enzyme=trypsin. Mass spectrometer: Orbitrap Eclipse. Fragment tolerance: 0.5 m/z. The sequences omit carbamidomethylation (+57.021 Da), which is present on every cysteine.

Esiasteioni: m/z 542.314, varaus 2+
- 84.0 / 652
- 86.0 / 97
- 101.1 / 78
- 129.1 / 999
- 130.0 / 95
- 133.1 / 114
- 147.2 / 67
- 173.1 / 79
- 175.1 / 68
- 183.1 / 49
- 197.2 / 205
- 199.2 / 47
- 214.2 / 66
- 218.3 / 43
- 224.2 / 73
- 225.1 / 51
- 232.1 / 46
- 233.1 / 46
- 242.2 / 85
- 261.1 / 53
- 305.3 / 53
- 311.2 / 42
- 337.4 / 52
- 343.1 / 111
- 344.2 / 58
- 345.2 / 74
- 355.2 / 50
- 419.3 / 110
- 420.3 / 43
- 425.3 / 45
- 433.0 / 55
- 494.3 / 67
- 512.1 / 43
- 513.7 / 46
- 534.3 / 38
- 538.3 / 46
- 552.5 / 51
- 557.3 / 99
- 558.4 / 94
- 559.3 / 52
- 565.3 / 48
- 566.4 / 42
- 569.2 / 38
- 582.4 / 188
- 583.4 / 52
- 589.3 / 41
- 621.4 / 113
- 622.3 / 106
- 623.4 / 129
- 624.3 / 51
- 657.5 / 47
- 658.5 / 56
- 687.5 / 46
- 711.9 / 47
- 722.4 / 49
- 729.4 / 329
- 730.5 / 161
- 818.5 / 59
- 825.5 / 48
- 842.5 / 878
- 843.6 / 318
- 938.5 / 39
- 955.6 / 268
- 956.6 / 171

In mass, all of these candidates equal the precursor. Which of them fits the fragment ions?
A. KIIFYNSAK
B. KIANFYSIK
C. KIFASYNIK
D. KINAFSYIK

KIIFYNSAK, candidate A.

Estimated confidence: 0.99
Peak labels: y1+ = 147.2; y2+ = 218.3; y3+ = 305.3; y4+ = 419.3; y5+ = 582.4; y6+ = 729.4; y7+ = 842.5; y8+ = 955.6; b2+ = 242.2; y1-H2O+ = 129.1; y5-NH3+ = 565.3; y7-NH3+ = 825.5; y8-NH3+ = 938.5; b2-H2O+ = 224.2; b3-H2O+ = 337.4; a1+ = 101.1; a2+ = 214.2; imm(L/I) = 86.0; y4+ M+1 = 420.3; y5+ M+1 = 583.4; y6+ M+1 = 730.5; y7+ M+1 = 843.6; y8+ M+1 = 956.6